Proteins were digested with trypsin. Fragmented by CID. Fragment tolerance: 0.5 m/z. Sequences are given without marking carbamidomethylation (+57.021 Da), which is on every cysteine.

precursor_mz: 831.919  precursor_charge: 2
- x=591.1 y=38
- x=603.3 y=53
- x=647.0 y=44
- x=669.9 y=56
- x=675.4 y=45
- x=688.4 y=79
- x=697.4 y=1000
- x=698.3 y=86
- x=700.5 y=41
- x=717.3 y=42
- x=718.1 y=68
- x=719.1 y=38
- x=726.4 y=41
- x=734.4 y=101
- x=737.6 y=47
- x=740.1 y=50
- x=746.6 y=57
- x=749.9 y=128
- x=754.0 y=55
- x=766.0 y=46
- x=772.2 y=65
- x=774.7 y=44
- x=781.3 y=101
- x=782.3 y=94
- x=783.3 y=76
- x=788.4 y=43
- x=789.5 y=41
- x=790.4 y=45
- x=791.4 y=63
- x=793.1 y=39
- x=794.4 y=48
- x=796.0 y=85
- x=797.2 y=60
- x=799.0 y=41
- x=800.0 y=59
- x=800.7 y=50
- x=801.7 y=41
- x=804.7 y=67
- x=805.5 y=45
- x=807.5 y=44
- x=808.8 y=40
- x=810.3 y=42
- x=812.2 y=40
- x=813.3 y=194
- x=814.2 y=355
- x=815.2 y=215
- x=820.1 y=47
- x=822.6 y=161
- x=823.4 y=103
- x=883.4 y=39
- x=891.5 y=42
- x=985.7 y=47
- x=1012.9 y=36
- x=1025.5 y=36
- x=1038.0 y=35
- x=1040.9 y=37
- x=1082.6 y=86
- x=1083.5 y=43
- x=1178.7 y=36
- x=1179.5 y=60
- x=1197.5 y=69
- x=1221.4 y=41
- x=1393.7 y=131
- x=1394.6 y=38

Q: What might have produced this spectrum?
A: LGVPVDGSALYETADR (prob. 0.99)

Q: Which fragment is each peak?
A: 697.4 [y13^2+] | 822.6 [parent-18^2+] | 1393.7 [y13] | 1082.6 [y10] | 1197.5 [y11] | 1179.5 [y11-18] | 1083.5 [y10 isotope] | 891.5 [b10-18] | 1394.6 [y13 isotope] | 1025.5 [y9]

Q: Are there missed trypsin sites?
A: None present.